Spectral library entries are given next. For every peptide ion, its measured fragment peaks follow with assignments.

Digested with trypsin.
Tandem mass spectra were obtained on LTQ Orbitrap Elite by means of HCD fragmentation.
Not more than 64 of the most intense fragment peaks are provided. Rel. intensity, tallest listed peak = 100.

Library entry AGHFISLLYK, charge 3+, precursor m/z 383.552
[120.081, 61] immonium F
[129.102, 29] y1-H2O
[130.086, 26] y1-NH3
[136.076, 51] immonium Y
[147.113, 55] y1
[156.065, 4]
[167.092, 7] int(GH-CO)
[173.128, 25] int(IS-CO)
[175.118, 8]
[177.102, 7]
[178.061, 6]
[195.087, 23] int(GH)
[199.180, 9] int(LL-CO)
[201.123, 14] int(IS)
[219.149, 26]
[227.175, 6] int(LL)
[238.128, 4] a3
[247.144, 8]
[248.114, 5] b3-H2O
[249.160, 30] int(LY-CO)
[249.644, 55]
[255.145, 11]
[257.140, 5] int(HF-CO)
[266.124, 59] b3
[270.649, 8]
[272.172, 5]
[277.154, 5] int(LY)
[283.675, 4]
[284.156, 5]
[285.135, 7] int(HF)
[292.165, 11] y2-H2O
[293.160, 10]
[307.156, 6] b6++
[308.135, 4]
[310.176, 100] y2
[314.207, 11] int(ISL)
[334.186, 23]
[342.156, 18] int(GHF)
[353.156, 4]
[385.198, 22] a4
[413.192, 39] b4
[419.239, 14]
[423.260, 55] y3
[427.246, 19]
[467.241, 4]
[481.257, 6]
[482.216, 6]
[498.281, 9] a5
[500.224, 7]
[518.308, 38]
[524.259, 5]
[526.276, 19] b5
[536.345, 18] y4
[540.289, 6]
[585.314, 6] a6
[595.296, 33] b6-H2O
[613.308, 25] b6
[623.376, 21] y5
[637.350, 4]
[653.376, 4]
[665.375, 17]
[708.373, 7]
[726.389, 4] b7
[883.524, 5] y7
Posterior probability: 99%

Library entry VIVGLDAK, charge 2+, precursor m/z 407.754
[120.081, 41]
[129.102, 16] y1-H2O
[130.085, 6] y1-NH3
[136.075, 4]
[143.118, 18] int(GL-CO)
[147.112, 16] y1
[155.117, 3]
[157.095, 3] int(VG)
[171.111, 7] int(GL)
[175.118, 15]
[178.317, 5]
[183.148, 3]
[185.164, 96] a2
[197.127, 5]
[199.180, 3]
[200.138, 4] y2-H2O
[201.122, 3] y2-NH3
[213.159, 30] b2
[214.158, 3]
[215.138, 18]
[218.149, 29] y2
[221.128, 4]
[234.123, 6]
[239.209, 5]
[240.133, 3]
[243.133, 5]
[244.090, 5]
[244.165, 3]
[270.181, 4] int(IVG)
[276.167, 4]
[286.139, 11] int(GLD)
[317.216, 4]
[329.183, 3]
[333.176, 17] y3
[343.160, 5]
[347.166, 19]
[357.175, 10] int(GLDA)
[385.206, 13] int(VGLD)
[405.209, 3]
[411.223, 3]
[424.289, 5]
[428.249, 7] y4-H2O
[446.259, 9] y4
[456.245, 6]
[460.252, 28]
[484.325, 6]
[485.329, 10]
[495.325, 3]
[503.281, 35] y5
[513.338, 5]
[543.276, 5]
[552.278, 10]
[553.274, 6]
[556.366, 3]
[560.303, 7]
[565.310, 3]
[572.281, 3]
[573.338, 20]
[584.343, 4] y6-H2O
[602.349, 100] y6
[642.392, 5]
[643.398, 14]
[707.368, 5]
[715.434, 14] y7
Posterior probability: 99%

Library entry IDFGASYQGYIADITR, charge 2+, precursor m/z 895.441
[120.081, 52] immonium F
[129.101, 13]
[133.060, 6]
[136.075, 21] immonium Y
[143.117, 13]
[159.090, 14]
[164.024, 6]
[169.097, 8]
[171.111, 7]
[173.127, 20]
[175.118, 26] y1
[176.895, 6]
[178.053, 6]
[201.122, 11] a2
[205.096, 12] int(FG)
[210.025, 8]
[211.142, 9]
[212.100, 7]
[216.097, 15] int(GAS)
[229.117, 23] b2
[276.133, 11] int(FGA)
[276.165, 14] y2
[320.122, 22] int(DFG)
[336.096, 8]
[363.169, 7]
[389.249, 24] y3
[391.160, 19] int(DFGA)
[460.185, 11]
[504.275, 16] y4
[575.312, 25] y5
[662.856, 11]
[688.393, 19] y6
[689.411, 10]
[758.442, 10]
[758.647, 8]
[834.105, 11]
[834.771, 11]
[851.455, 16] y7
[886.431, 10] parent-H2O++
[892.288, 11]
[892.488, 11]
[908.482, 100] y8
[952.838, 11]
[1019.517, 16] y9-NH3
[1036.538, 70] y9
[1045.557, 15]
[1060.568, 11]
[1121.577, 9]
[1199.593, 63] y10
[1267.155, 12]
[1286.636, 79] y11
[1324.714, 29]
[1357.676, 15] y12
[1358.697, 15]
[1414.693, 30] y13
Posterior probability: 99%

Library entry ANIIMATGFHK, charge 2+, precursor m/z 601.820
[120.081, 6] immonium F
[129.102, 15] y1-H2O
[136.075, 10]
[141.066, 5]
[143.117, 5]
[147.058, 5]
[147.112, 6] y1
[158.092, 5] a2
[169.060, 15] b2-NH3
[173.128, 4]
[175.118, 8]
[178.053, 5]
[186.087, 74] b2
[198.087, 4]
[199.180, 11] int(II-CO)
[200.139, 9] int(NI-CO)
[201.123, 5]
[210.024, 11]
[215.138, 6]
[216.097, 4]
[227.175, 7] int(II)
[228.134, 4] int(NI)
[243.134, 6]
[254.149, 9]
[266.161, 6] y2-H2O
[268.165, 5]
[271.175, 10] a3
[284.171, 17] y2
[288.202, 4]
[299.171, 50] b3
[314.172, 5]
[339.202, 13]
[341.219, 6] int(NII)
[367.234, 8]
[412.253, 9] b4
[424.956, 7]
[431.233, 4]
[466.965, 6]
[488.261, 9] y4
[514.242, 6]
[572.351, 7]
[589.308, 16] y5
[592.305, 18]
[592.814, 12] parent-H2O++
[645.287, 10]
[660.345, 34] y6
[687.379, 8]
[710.359, 4]
[718.359, 6]
[738.360, 8]
[758.411, 16]
[773.375, 9] y7-H2O
[776.397, 4]
[789.397, 6]
[791.385, 100] y7
[839.404, 7]
[886.460, 8] y8-H2O
[887.457, 18]
[904.468, 75] y8
[986.519, 7]
[1003.498, 4]
[1013.449, 4]
[1017.559, 16] y9
[1073.564, 4]
Posterior probability: 99%

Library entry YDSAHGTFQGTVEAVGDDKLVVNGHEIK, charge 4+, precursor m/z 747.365
[120.081, 9] immonium F
[129.102, 12] y1-H2O
[136.075, 29] immonium Y
[173.128, 7]
[229.118, 9] int(VE)
[251.103, 7] a2
[260.197, 10] y2
[279.097, 10] b2
[300.157, 7] int(VEA)
[426.185, 9]
[448.698, 9]
[504.213, 14] b9++
[515.244, 6]
[532.724, 7] b10++
[560.246, 6]
[560.741, 10]
[565.731, 6]
[568.970, 6]
[574.240, 38] b11-H2O++
[583.248, 11] b11++
[583.324, 8] y5
[609.781, 18]
[623.777, 12] b12-H2O++
[626.357, 14] y11++
[628.328, 10]
[683.869, 6] y12++
[688.300, 13] b13-H2O++
[688.791, 7] b13-NH3++
[697.368, 29] y6
[697.805, 7]
[712.379, 71] y13++
[723.818, 9] b14-H2O++
[727.402, 10]
[729.334, 7]
[732.302, 10]
[732.850, 8]
[742.866, 8] parent-H2O++++
[743.116, 9] parent-NH3++++
[743.360, 9] parent-NH3++++ iso1
[761.913, 46] y14++
[788.913, 9] y15-NH3++
[796.430, 42] y7
[797.432, 91] y15++
[852.946, 23] y16-H2O++
[861.341, 8]
[861.953, 100] y16++
[879.355, 20] b8
[895.498, 35] y8
[896.519, 12]
[911.487, 36] y17++
[962.023, 9]
[982.024, 8]
[990.527, 30] y19++
[1007.419, 27] b9
[1008.610, 20]
[1009.600, 12]
[1046.493, 7]
[1064.440, 22] b10
[1136.693, 6]
[1147.479, 34] b11-H2O
[1165.488, 27] b11
[1264.565, 11] b12
[1423.762, 11] y13
[1464.637, 6] b14
Posterior probability: 99%